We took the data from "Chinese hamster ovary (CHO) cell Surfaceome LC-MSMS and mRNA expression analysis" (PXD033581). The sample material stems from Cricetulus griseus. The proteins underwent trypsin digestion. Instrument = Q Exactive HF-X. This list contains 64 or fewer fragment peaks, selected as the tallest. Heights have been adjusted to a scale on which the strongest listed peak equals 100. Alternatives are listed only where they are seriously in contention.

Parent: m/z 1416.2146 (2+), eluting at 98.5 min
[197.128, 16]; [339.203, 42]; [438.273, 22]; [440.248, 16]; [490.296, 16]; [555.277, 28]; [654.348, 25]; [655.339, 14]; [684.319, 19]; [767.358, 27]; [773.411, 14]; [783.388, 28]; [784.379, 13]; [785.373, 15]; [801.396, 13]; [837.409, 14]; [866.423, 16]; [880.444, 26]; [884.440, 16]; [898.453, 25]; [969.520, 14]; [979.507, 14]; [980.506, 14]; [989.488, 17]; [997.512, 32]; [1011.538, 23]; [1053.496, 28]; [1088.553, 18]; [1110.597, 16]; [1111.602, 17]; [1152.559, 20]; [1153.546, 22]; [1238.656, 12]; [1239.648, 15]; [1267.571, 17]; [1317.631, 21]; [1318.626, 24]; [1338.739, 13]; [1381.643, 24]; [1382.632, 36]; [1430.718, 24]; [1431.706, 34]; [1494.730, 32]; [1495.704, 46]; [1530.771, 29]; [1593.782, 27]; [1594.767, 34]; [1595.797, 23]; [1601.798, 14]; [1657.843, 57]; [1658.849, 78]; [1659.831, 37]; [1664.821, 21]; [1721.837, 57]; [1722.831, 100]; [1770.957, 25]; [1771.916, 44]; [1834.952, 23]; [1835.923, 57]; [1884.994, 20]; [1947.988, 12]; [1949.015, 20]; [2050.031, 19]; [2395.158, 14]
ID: VPIQTN(+0.98)ETLLGAVINN(+0.98)VSEAM(+15.99)ETLTR [0.95]
Modified residues: deamidation on N6, deamidation on N16 and oxidation on M21; Molecular formula: C120H203N31O45S; Mass error: -4.4 ppm; Intensity explained: 60%; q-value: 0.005
Labelled peaks: y(16) isotope at 1722.83, y(16)-CH4SO isotope at 1658.85, y(16)-CH4SO at 1657.84, y(16) at 1721.84, int(PIQ) at 339.20, y(13) at 1494.73, b(9) at 997.51, b(7) at 783.39, y(9) at 1053.50, int(PIQTN(+0.98)) at 555.28, y(14) at 1593.78, b(6) at 654.35, y(13)-CH4SO at 1430.72, y(12)-CH4SO isotope at 1318.63, y(12) at 1381.64, y(17) at 1834.95, b(4) at 438.27, y(15) at 1664.82, y(12)-CH4SO at 1317.63, y(10) at 1152.56, int(PIQTN(+0.98)E) at 684.32, y(10)-CH4SO at 1088.55, y(11) at 1267.57, b(10) isotope at 1111.60, y(9)-CH4SO at 989.49, b(8)-H2O at 866.42, b(2) at 197.13, b(8) at 884.44, b(10) at 1110.60, y(4) at 490.30, int(PIQT) at 440.25, y(7)-CH4SO at 773.41, y(7) at 837.41, b(9)-NH3 at 980.51, b(9)-H2O at 979.51, a(9) at 969.52, b(12) at 1238.66, y(18) at 1947.99